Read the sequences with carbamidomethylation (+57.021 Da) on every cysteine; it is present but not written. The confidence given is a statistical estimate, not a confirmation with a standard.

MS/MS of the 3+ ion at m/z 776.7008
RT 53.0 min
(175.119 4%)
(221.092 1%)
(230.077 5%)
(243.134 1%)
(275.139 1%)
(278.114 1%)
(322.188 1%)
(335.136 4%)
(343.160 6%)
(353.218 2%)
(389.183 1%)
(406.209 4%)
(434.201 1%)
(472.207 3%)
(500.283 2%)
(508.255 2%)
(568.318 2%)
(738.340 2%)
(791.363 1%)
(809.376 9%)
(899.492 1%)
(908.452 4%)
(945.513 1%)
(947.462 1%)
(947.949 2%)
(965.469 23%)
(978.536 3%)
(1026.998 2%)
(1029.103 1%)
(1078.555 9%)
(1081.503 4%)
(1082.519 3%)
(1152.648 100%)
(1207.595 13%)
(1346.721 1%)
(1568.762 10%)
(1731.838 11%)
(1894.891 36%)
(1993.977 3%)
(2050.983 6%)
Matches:
#1 GGYGVYYGDEDPRNVSVPLDR (90%)
Mods: none
Elemental formula: C102H150N28O35
Precursor error: -0.5 ppm
Explained intensity: 65%
Protein match: Ribonuclease H (CAALFM_C602880WA, A0A1D8PQ03)
Position in protein: 73-93
Taxon: Candida albicans
Observed mass: 2327.081 Da
Fragment assignments:
(175.119 4%) <y1>
(221.092 1%) <GY internal>
(230.077 5%) <?>
(243.134 1%) <?>
(275.139 1%) <?>
(278.114 1%) <b3>
(322.188 1%) <?>
(335.136 4%) <b4>
(343.160 6%) <?>
(353.218 2%) <?>
(389.183 1%) <?>
(406.209 4%) <a5>
(434.201 1%) <b5>
(472.207 3%) <?>
(500.283 2%) <y4>
(508.255 2%) <?>
(568.318 2%) <y10-NH3++>
(738.340 2%) <?>
(791.363 1%) <?>
(809.376 9%) <?>
(899.492 1%) <y8>
(908.452 4%) <?>
(945.513 1%) <?>
(947.462 1%) <?>
(947.949 2%) <y16++>
(965.469 23%) <?>
(978.536 3%) <?>
(1026.998 2%) <?>
(1029.103 1%) <?>
(1078.555 9%) <?>
(1081.503 4%) <?>
(1082.519 3%) <?>
(1152.648 100%) <y10>
(1207.595 13%) <?>
(1346.721 1%) <?>
(1568.762 10%) <y14>
(1731.838 11%) <y15>
(1894.891 36%) <y16>
(1993.977 3%) <y17>
(2050.983 6%) <y18>
Another precursor seems to contribute: NDIEIGVATEGEFR (2+, m/z 775.38): 230.077 (b2); 322.188 (y2); 343.160 (b3); 472.207 (b4); 508.255 (y4); 738.340 (y6); 809.376 (y7); 908.452 (y8); 965.469 (y9); 1078.555 (y10); 1207.595 (y11)

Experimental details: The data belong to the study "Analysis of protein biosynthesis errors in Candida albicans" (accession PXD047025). Organism(s): Candida albicans. Conditions of this sample: strain: T0; genotype: wild type; material: cells; medium: YPD; time: exponential phase (OD 1.0-1.5). Peptides were produced with trypsin as the protease. The measurements were made on Q Exactive.